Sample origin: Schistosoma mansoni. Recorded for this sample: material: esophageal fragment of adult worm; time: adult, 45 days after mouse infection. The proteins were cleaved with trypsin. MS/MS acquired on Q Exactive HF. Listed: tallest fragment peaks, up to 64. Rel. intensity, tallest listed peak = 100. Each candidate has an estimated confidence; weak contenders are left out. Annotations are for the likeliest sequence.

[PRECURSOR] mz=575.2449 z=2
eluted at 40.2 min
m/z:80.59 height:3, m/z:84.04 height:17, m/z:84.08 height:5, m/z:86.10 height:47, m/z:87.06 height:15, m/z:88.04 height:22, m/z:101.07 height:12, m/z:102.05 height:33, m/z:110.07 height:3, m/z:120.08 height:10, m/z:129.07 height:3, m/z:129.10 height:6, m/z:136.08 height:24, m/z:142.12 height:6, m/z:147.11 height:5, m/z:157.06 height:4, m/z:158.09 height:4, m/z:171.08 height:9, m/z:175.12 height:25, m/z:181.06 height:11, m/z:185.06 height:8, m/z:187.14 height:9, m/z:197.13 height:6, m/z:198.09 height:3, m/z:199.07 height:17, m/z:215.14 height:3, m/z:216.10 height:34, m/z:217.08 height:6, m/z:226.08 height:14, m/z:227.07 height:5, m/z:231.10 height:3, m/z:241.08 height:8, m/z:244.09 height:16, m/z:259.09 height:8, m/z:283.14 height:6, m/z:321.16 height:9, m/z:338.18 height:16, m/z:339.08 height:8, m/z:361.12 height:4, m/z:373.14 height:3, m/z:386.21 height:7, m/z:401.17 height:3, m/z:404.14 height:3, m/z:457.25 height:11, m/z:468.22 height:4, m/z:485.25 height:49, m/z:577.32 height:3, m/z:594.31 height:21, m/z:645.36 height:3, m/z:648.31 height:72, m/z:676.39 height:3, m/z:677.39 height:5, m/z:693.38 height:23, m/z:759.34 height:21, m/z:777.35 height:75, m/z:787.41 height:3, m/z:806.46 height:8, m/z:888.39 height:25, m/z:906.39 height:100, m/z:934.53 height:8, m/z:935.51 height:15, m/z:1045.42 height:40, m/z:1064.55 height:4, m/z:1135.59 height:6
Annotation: y1+ 175.12, y2+ 338.18, y3+ 485.25, y4+ 648.31, y5+ 777.35, y6+ 906.39, b2+ 244.09, b3+ 373.14, y1-NH3+ 158.09, y2-NH3+ 321.16, y3-NH3+ 468.22, y5-H2O+ 759.34, y6-H2O+ 888.39, b2-H2O+ 226.08, b2-NH3+ 227.07, a1+ 87.06, a2+ 216.10, int. EE-CO 231.10, int. EE-H2O 241.08, int. EE 259.09, imm E-H2O 84.04, imm E 102.05, imm F 120.08, imm Y 136.08
Hits:
1) NEEEYFYR [0.99]
Chemical formula: C52H68N12O18 | Calculated mass: 1148.4775 Da | Matched intensity: 61% | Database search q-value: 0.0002 | Precursor neutral mass: 1148.475 Da
Probably co-isolated: VSQLC(+57.02)AEEIVHANPR [z=3] - y3+ 386.21, y4+ 457.25, y5+ 594.31, y6+ 693.38, y7+ 806.46, y8+ 935.51, y9+ 1064.55, y10+ 1135.59